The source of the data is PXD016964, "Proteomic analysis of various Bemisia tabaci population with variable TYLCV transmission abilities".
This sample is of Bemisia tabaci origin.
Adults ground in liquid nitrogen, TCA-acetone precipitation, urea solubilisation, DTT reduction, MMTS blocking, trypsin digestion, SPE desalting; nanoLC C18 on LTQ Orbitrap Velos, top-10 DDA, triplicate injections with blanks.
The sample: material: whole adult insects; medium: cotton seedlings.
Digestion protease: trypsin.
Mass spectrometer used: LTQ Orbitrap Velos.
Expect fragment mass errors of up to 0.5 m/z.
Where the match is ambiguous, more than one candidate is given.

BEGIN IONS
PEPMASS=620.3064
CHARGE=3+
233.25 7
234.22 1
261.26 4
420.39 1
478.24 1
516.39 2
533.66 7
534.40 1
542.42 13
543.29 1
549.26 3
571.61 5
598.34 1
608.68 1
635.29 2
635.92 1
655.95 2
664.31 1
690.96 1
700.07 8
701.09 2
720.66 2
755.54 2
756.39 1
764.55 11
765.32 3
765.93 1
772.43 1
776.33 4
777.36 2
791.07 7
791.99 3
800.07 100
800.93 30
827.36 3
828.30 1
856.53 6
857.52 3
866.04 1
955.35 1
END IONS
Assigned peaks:
* 549.26 = y5
* 827.36 = y7 +YD
* 542.42 = y9^2 +KK
* 700.07 = y12^2 +EAD
* 764.55 = y13^2 +E
* 800.07 = y14^2 +A
* 856.53 = y15^2 +L
* 261.26 = b2 +FL
* 776.33 = b7
* 791.07 = y14-18^2
* 233.25 = a2
* 777.36 = b7 13C
* 828.30 = y7 13C
Call: FLAEEADKKYDEVSSK (0.99)
Formula: C82H127N19O30
Calculated mass: 1857.8996 Da
Mass error: -1.2 ppm
Explained intensity: 68%
Backbone bonds with an ion: 7 of 15
Taxon: Bemisia tabaci
Measured neutral mass: 1857.897 Da